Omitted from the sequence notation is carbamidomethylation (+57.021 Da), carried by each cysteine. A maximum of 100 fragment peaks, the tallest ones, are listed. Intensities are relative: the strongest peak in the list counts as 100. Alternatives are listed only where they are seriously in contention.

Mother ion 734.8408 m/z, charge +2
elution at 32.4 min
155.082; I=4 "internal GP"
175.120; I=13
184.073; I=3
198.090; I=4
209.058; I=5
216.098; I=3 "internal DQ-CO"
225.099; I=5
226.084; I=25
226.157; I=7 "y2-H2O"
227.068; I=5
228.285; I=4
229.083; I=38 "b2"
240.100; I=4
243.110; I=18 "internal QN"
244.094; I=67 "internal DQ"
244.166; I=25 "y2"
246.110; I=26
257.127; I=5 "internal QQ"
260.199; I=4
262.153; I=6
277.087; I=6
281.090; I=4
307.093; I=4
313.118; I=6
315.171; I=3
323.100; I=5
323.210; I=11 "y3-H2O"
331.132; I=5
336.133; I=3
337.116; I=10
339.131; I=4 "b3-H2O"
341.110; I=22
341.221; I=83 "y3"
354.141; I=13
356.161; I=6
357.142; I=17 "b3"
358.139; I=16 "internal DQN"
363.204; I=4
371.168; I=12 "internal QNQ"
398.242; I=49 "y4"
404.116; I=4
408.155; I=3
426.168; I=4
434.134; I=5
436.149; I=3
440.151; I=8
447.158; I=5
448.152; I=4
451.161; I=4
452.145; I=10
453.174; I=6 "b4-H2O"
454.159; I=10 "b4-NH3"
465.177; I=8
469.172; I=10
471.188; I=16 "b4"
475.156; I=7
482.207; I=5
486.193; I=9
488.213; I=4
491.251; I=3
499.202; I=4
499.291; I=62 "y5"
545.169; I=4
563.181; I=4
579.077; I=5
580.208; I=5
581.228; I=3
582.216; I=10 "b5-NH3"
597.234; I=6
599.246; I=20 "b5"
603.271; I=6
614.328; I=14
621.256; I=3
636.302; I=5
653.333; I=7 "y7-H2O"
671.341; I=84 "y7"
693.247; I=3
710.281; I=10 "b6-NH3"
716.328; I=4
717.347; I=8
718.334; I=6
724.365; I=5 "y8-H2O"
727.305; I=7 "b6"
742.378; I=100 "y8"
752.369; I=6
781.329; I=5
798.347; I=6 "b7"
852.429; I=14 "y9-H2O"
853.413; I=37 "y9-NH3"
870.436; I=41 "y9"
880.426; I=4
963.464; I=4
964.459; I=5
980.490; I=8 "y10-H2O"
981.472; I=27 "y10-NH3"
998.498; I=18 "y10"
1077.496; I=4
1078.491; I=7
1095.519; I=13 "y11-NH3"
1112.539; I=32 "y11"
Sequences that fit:
  (ac)-ADQNQQAGDTGPPK [0.99]
Modifications: acetylation on the N-terminus | Elemental formula: C59H93N19O25 | Monoisotopic mass: 1467.6590 Da | Explained intensity: 69% | Bonds covered: 10 of 13 | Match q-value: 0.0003 | Source protein: Krueppel homolog 2 (A0A8R2AL93) | Protein's organism: Bombyx mori | Residues whose order the peaks leave open: A1-D2, G8-D9, P13-K14

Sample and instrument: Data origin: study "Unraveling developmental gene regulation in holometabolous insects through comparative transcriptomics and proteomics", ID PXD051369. Sample organism: Bombyx mori. Experimental condition: material: whole animal; time: egg, freshly laid (white); stage: egg. The digest was prepared with trypsin. Fragment spectra were generated by HCD and measured on Orbitrap Exploris 480.